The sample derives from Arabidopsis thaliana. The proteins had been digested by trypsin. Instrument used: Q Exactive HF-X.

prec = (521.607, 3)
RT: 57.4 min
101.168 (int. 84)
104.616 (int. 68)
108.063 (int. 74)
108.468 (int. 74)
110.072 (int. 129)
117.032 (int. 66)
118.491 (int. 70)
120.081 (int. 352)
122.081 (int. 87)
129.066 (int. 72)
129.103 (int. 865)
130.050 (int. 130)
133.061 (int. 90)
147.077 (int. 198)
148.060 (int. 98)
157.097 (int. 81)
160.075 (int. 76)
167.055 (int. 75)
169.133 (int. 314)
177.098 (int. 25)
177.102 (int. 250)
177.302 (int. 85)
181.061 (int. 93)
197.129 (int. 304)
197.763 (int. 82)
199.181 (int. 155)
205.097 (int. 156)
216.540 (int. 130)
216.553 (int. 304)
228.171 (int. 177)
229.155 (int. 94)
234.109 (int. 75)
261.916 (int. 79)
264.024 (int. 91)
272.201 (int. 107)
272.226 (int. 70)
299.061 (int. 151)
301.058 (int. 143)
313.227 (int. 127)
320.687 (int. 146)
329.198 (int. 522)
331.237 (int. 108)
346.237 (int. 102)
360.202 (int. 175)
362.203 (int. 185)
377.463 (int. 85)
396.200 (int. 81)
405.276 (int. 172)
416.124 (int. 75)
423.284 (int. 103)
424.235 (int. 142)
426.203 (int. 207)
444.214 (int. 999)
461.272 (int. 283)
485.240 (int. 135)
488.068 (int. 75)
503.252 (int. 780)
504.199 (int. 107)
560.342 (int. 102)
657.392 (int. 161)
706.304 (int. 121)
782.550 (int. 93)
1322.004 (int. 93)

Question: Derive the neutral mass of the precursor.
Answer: 1561.799 Da = 3 × (m/z − 1.00728).

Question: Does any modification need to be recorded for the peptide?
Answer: None.

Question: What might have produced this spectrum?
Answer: GFEKEDLSPVVKTN [0.99]

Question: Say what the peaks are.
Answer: 120.081 imm F; 133.061 y1; 177.102 a2; 205.097 b2; 234.109 y2; 320.687 y6-NH3(2+); 329.198 y6(2+); 362.203 y3; 461.272 y4; 560.342 y5; 657.392 y6; 706.304 b6

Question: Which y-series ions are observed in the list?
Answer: y1, y2, y3, y4, y5 and y6.

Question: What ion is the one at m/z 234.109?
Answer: It is y2 at m/z 234.109: the last 2 residues (TN), charge 1+.